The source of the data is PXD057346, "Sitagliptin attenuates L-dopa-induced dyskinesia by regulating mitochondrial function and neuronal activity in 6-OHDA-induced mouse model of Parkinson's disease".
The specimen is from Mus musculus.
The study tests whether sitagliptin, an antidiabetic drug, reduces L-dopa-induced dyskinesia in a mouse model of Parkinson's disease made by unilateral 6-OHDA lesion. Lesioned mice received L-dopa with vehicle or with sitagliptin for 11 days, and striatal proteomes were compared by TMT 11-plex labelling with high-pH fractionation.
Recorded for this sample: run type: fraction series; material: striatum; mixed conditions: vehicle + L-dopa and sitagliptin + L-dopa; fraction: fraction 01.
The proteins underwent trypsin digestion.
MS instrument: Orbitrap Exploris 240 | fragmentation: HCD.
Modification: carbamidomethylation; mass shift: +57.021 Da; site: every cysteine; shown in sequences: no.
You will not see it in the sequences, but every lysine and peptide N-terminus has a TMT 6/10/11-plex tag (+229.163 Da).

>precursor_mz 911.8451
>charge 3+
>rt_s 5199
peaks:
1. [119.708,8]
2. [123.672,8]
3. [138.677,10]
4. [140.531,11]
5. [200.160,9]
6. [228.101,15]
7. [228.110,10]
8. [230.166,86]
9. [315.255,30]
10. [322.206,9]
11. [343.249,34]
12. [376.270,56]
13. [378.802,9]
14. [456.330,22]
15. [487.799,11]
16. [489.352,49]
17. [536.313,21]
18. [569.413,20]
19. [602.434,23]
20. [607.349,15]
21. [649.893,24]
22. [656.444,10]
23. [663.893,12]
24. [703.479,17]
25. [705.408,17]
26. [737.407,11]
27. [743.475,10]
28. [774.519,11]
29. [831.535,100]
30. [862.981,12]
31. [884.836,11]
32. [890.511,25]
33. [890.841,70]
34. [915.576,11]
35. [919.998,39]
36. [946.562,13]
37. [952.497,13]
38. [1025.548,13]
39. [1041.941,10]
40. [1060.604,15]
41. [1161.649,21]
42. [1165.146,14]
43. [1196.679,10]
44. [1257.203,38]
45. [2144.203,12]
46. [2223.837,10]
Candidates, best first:
1. ILLSSGRDAALM(+15.99)VTNDGATILK | high
Precursor error: -13.8 ppm
Explained intensity: 67%
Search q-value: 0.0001
From protein: T-complex protein 1 subunit beta (Cct2, P80314)
Location: 51-72
Taxon: Mus musculus
Observed mass: 2732.513 Da
Residues whose order the peaks leave open: G6-D8
Explained peaks: tag ion at 230.166, a1 at 315.255, b1 at 343.249, y1 at 376.270, b2 at 456.330, y2 at 489.352, b8^2+ at 536.313, b3 at 569.413, y3 at 602.434, b10^2+ at 607.349, b4 at 656.444, b11^2+ at 663.893, y4 at 703.479, b12^2+ at 737.407, b5 at 743.475, y5 at 774.519, y6 at 831.535, parent-CH4SO^3+ at 890.511, parent-CH4SO^3+ 13C at 890.841, y7 at 946.562, y8 at 1060.604, y9 at 1161.649